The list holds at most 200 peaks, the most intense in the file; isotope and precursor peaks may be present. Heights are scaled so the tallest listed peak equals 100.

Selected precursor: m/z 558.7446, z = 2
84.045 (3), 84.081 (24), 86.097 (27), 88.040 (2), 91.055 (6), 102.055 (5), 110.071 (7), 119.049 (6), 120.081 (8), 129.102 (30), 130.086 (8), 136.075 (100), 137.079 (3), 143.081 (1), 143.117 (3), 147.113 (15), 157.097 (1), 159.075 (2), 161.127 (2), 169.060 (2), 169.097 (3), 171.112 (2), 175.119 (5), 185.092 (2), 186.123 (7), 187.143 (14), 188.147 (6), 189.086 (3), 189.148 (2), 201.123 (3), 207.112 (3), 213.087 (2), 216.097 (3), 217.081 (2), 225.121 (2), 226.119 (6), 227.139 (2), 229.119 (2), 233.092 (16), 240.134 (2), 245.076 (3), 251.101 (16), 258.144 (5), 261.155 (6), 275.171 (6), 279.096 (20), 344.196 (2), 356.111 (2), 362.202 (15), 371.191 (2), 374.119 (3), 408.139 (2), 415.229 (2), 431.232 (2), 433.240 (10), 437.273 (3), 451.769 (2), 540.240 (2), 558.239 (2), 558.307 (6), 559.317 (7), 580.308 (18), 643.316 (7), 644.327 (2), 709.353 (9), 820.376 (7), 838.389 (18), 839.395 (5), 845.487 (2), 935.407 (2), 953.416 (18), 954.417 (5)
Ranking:
1. YDEEFASQK [0.99]
Matched intensity: 68%; Cleavages seen: 8 of 8; Organism: Saccharomyces cerevisiae; Residues whose order the peaks leave open: none
Marked peaks:
| m/z | ion |
|---|---|
| 136.08 | immonium Y |
| 129.10 | y1-H2O |
| 84.08 | immonium K-NH3 |
| 279.10 | b2 |
| 953.42 | y8 |
| 838.39 | y7 |
| 580.31 | y5 |
| 251.10 | a2 |
| 362.20 | y3 |
| 147.11 | y1 |
| 433.24 | y4 |
| 709.35 | y6 |
| 130.09 | y1-NH3 |
| 120.08 | immonium F |
| 820.38 | y7-H2O |
| 275.17 | y2 |
| 258.14 | y2-NH3 |
| 102.06 | immonium E |
| 954.42 | y8 M+1 |
| 839.40 | y7 M+1 |
| 245.08 | int. DE |
| 374.12 | int. DEE |
| 137.08 | immonium Y M+1 |
| 84.05 | immonium E-H2O |
| 216.10 | int. SQ |
| 88.04 | immonium D |
| 217.08 | int. DE-CO |
| 159.08 | int. AS |
| 935.41 | y8-H2O |
| 408.14 | b3 |
| 415.23 | y4-H2O |
| 356.11 | int. DEE-H2O |
| 344.20 | y3-H2O |

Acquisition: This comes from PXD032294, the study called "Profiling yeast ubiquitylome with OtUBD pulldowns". The sample under study is from Saccharomyces cerevisiae. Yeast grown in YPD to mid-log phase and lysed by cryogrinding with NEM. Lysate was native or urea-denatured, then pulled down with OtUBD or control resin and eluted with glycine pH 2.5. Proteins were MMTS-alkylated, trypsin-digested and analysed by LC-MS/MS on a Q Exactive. Recorded for this sample: material: whole cell lysate, affinity pulldown eluate; medium: YPD; time: mid-exponential phase. The digestion used trypsin. MS instrument: Q Exactive.